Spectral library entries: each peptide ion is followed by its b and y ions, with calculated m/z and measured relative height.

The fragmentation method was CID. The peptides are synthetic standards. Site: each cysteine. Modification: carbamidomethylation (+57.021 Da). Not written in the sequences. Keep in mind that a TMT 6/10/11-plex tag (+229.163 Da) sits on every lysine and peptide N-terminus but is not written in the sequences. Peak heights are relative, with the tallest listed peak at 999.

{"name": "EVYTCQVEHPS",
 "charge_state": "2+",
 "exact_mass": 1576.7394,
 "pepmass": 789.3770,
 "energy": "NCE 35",
 "peak_mz": [340.162,359.213,458.281,469.204,568.273,610.274,621.345,688.329,696.331,722.392,736.856,882.423,957.409,1010.481,1109.550,1120.473,1219.541,1238.592,1375.651],
 "y": [30,130,70,20,20,20,70,999,10,130,599,40,10,120,150,60,100,480,70],
 "ann": ["y(3)","b(1)","b(2)","y(4)","y(5)","y(10)^2","b(3)","b(9)^2","y(6)","b(4)","b(10)^2","b(5)","y(8)","b(6)","b(7)","y(9)","y(10)","b(8)","b(9)"]}

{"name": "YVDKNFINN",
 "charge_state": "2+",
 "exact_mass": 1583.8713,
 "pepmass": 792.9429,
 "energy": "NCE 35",
 "peak_mz": [393.234,482.797,492.302,539.818,607.329,613.353,621.299,669.895,726.916,964.587,978.557,1078.630,1093.584,1192.652,1225.698,1338.782],
 "y": [150,70,120,180,999,569,10,619,769,40,490,50,90,80,50,90],
 "ann": ["b(1)","b(4)^2","b(2)","b(5)^2","b(3)","b(6)^2","y(5)","b(7)^2","b(8)^2","b(4)","y(6)","b(5)","y(7)","y(8)","b(6)","b(7)"]}

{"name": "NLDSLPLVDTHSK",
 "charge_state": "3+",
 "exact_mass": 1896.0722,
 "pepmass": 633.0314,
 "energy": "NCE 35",
 "peak_mz": [300.687,344.213,351.211,376.276,408.724,457.297,458.258,463.308,514.801,563.327,572.324,600.367,619.869,659.356,663.385,701.414,717.893,720.898,761.409,772.440,777.440,816.441,869.493,915.510,982.577,1028.594,1081.646,1125.646,1196.672,1297.720],
 "y": [143,41,204,918,82,122,204,999,102,387,265,795,326,184,285,245,265,143,591,775,367,387,979,82,224,20,143,61,265,102],
 "ann": ["y(3)^2","b(1)","y(4)^2","y(1)","y(5)^2","b(2)","y(6)^2","y(2)","y(7)^2","y(8)^2","b(3)","y(3)","y(9)^2","b(4)","y(10)^2","y(4)","b(11)^2","y(11)^2","b(12)^2","b(5)","y(12)^2","y(5)","b(6)","y(6)","b(7)","y(7)","b(8)","y(8)","b(9)","b(10)"]}

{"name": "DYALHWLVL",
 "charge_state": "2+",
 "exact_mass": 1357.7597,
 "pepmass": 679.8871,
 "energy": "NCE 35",
 "peak_mz": [415.224,507.792,508.260,530.334,564.806,579.298,614.340,667.393,692.382,829.441,1015.520],
 "y": [210,10,529,20,909,10,999,10,70,110,10],
 "ann": ["b(5)^2","y(8)^2","b(2)","y(4)","b(7)^2","b(3)","b(8)^2","y(5)","b(4)","b(5)","b(6)"]}

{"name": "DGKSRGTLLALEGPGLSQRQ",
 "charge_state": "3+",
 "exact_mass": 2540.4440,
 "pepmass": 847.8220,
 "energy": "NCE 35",
 "peak_mz": [345.197,431.236,501.808,518.268,580.843,631.352,637.385,688.374,693.927,729.446,759.477,785.426,785.988,850.509,879.020,891.995,927.546,956.057,971.490,1012.599,1056.115,1070.624,1084.575,1099.134,1120.144,1155.612,1268.696,1381.780,1539.849],
 "y": [148,37,111,111,74,74,222,148,333,999,37,518,407,666,333,74,74,481,333,222,74,37,296,666,185,259,111,37,111],
 "ann": ["b(1)","y(3)","b(5)^2","y(4)","b(7)^2","y(5)","b(8)^2","y(6)","b(9)^2","b(10)^2","b(3)","y(7)","b(11)^2","b(12)^2","b(13)^2","y(17)^2","b(14)^2","b(15)^2","y(9)","b(16)^2","b(17)^2","y(18)^2","y(10)","y(19)^2","b(18)^2","y(11)","y(12)","y(13)","y(15)"]}